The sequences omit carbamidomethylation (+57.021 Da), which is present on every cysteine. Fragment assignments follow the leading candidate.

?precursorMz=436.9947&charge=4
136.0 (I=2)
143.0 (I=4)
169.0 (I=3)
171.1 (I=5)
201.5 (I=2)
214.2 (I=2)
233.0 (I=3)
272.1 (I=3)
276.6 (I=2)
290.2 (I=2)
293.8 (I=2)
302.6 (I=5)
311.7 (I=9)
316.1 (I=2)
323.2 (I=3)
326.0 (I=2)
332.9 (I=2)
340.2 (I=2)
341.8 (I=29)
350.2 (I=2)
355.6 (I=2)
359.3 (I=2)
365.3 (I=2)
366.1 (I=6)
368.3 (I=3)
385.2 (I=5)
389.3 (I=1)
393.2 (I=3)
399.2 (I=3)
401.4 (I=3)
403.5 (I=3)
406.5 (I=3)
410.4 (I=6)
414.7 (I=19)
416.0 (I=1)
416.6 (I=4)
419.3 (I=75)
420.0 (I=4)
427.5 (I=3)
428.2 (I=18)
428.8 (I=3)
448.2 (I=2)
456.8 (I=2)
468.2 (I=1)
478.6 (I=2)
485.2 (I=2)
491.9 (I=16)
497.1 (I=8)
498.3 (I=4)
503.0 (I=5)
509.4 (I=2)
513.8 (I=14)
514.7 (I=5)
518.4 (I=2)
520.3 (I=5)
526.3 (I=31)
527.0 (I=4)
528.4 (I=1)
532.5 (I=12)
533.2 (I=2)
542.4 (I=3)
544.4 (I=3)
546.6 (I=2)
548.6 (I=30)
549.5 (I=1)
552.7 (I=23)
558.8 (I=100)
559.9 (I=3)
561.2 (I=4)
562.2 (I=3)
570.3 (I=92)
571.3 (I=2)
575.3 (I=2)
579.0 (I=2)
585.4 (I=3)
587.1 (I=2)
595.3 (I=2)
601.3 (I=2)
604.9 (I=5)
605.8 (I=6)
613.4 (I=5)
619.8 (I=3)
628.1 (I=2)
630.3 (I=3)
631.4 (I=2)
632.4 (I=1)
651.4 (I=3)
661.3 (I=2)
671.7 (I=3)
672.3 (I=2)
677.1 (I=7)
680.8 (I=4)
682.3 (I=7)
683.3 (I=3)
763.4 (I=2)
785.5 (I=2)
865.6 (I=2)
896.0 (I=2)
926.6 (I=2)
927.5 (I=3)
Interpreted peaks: {"b2": 169.0, "y2": 272.1, "y6^2": 341.8, "y3": 385.2, "b4": 393.2, "y8^2": 491.9, "y14^3": 526.3, "b10^2": 532.5, "y9^2": 548.6, "y15-H2O^3": 552.7, "y15^3": 558.8, "y5": 585.4, "y10^2": 604.9, "y6": 682.3, "y6 13C": 683.3, "b8": 763.4, "b9": 926.6}
Peptide: APSHGSIIYHPSLLPR
Estimated probability: 99%
Chemical formula: C80H125N23O21 | Precursor error: +4.4 ppm | Explained intensity: 39% | Bonds covered: 11 of 15 | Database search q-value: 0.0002 | Order not shown by the fragments: S3-H4, G5-S6, S12-L13, P15-R16

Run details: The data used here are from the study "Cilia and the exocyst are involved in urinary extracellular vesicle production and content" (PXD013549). Derived from Canis lupus familiaris. Conditions of this sample: strain: MDCK; material: extracellular vesicles from conditioned medium; medium: MEM with 5% exosome-depleted FBS; extract: ultracentrifugation pellet, tryptic digest. Enzymatic digestion was performed using trypsin. Spectra from LTQ Orbitrap Elite. MS2 resolution: low (0.5 m/z tolerance).